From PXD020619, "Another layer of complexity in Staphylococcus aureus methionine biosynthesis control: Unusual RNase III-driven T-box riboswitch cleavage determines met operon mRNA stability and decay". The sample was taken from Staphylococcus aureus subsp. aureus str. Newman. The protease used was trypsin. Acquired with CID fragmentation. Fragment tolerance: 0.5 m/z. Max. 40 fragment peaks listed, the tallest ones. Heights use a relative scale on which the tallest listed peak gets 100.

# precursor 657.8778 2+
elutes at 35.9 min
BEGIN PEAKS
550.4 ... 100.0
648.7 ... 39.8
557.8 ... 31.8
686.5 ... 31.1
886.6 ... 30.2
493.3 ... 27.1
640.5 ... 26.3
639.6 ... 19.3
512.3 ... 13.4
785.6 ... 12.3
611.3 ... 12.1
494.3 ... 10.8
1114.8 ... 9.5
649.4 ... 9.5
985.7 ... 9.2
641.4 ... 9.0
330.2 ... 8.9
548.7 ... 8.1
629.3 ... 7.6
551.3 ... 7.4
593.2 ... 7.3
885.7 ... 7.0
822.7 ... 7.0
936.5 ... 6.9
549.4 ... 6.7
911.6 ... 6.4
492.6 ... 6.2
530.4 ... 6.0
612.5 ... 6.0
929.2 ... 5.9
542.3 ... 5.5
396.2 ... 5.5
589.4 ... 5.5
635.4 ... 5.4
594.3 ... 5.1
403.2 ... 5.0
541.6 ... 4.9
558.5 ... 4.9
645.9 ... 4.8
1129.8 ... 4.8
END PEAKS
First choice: TVEVTVK[Label:13C(6)15N(2)]GPGPGR[Label:13C(6)15N(4)]
Chance of being right: 99%
Mods: a heavy SILAC label on K7 and a heavy SILAC label on R13
Chemical formula: C44[13C]12H97N11[15N]6O18
Monoisotopic mass: 1313.7422 Da
Precursor error: -0.9 ppm
Matched intensity: 70%
From protein: Small ribosomal subunit protein uS11 (rpsK, A6QJ67)
Position in protein: 81-93
Organism: Staphylococcus aureus
Observed mass: 1313.741 Da
Peak assignments: 396.2 y4, 493.3 y5 +P, 550.4 y6 +G, 686.5 y7 +K[Label:13C(6)15N(2)], 785.6 y8 +V, 886.6 y9 +T, 985.7 y10 +V, 1114.8 y11 +E, 557.8 y11^2, 330.2 b3 +TVE, 530.4 b5 +VT, 629.3 b6 +V, 822.7 b8 +K[Label:13C(6)15N(2)]G, 512.3 b5-H2O, 611.3 b6-H2O, 648.7 parent-H2O^2, 494.3 y5 iso1, 551.3 y6 iso1, 612.5 b6-H2O iso1